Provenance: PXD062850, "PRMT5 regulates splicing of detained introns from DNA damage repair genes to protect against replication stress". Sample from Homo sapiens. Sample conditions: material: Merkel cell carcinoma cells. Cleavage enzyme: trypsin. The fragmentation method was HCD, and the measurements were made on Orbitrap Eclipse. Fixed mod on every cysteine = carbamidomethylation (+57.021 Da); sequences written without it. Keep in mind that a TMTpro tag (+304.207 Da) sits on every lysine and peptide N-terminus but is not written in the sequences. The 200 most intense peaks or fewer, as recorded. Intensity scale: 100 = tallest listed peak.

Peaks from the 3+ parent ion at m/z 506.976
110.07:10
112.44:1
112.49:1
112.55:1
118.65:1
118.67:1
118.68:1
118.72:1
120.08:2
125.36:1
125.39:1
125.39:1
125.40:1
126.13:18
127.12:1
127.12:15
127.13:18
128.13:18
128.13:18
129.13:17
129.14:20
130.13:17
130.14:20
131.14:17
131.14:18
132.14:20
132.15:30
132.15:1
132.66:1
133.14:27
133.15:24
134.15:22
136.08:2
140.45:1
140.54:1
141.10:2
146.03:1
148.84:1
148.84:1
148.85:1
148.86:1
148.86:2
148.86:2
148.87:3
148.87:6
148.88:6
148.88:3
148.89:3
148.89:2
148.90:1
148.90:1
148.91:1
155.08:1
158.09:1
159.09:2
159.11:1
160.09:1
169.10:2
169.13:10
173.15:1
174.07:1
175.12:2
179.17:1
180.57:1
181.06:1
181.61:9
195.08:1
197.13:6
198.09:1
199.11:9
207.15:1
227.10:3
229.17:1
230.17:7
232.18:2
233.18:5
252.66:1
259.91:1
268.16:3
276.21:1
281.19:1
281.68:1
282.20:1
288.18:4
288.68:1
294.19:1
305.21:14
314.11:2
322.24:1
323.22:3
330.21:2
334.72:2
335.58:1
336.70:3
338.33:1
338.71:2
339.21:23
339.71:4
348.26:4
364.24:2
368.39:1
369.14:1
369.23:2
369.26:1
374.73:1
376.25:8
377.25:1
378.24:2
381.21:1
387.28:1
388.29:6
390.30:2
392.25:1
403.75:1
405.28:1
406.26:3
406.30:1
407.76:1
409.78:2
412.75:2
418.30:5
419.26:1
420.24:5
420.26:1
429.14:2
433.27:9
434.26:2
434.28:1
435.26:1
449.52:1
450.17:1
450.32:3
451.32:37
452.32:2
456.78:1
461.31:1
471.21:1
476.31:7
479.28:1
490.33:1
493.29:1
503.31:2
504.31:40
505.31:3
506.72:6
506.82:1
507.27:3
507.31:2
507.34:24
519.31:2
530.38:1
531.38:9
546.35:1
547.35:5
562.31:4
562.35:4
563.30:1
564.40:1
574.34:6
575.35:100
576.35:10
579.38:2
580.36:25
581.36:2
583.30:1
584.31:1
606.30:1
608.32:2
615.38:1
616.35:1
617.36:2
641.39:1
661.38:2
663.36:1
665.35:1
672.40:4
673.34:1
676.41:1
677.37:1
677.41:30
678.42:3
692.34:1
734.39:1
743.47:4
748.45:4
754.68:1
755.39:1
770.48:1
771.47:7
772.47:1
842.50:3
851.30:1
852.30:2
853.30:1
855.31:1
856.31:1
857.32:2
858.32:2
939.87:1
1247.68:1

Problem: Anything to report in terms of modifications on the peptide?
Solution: The answer is no.

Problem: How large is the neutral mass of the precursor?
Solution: By the relation M = (m/z − 1.00728) × 3, M is 1517.906 Da.

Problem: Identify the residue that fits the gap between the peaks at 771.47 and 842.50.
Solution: Delta = 71.03; match: alanine (A) (residue mass 71.04).

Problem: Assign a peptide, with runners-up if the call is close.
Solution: AGAAPVAPEK
P(correct): 99%

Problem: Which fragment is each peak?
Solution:
126.13	tag reporter
127.12	tag reporter
127.12	tag reporter
127.13	tag reporter
128.13	tag reporter
128.13	tag reporter
129.13	tag reporter
129.14	tag reporter
130.13	tag reporter
130.14	tag reporter
131.14	tag reporter
131.14	tag reporter
132.14	tag reporter
132.15	tag reporter
132.15	tag reporter
133.14	tag reporter
133.15	tag reporter
134.15	tag reporter
141.10	int AP-CO
169.10	int AP
169.13	int PV-CO
197.13	int PV
199.11	int PE-CO
227.10	int PE
268.16	int APV
281.68	y2-H2O^2
305.21	cleaved tag
330.21	y3-H2O^2
339.21	y3^2
339.71	y3^2+i
348.26	a1
374.73	y4^2
376.25	b1
377.25	b1+i
405.28	a2
433.27	b2
434.28	b2+i
451.32	y1
452.32	y1+i
476.31	a3
504.31	b3
505.31	b3+i
547.35	a4
562.35	y2-H2O
575.35	b4
576.35	b4+i
580.36	y2
581.36	y2+i
672.40	b5
677.41	y3
678.42	y3+i
743.47	a6
748.45	y4
771.47	b6
772.47	b6+i
842.50	b7

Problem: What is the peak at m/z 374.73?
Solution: The peak at m/z 374.73 belongs to y4^2, i.e. the last 4 residues (APEK), charge 2+.

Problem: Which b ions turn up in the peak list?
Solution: b1, b2, b3, b4, b5, b6 and b7.

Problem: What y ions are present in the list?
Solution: y1, y2, y3 and y4.

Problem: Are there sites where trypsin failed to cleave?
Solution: It has none.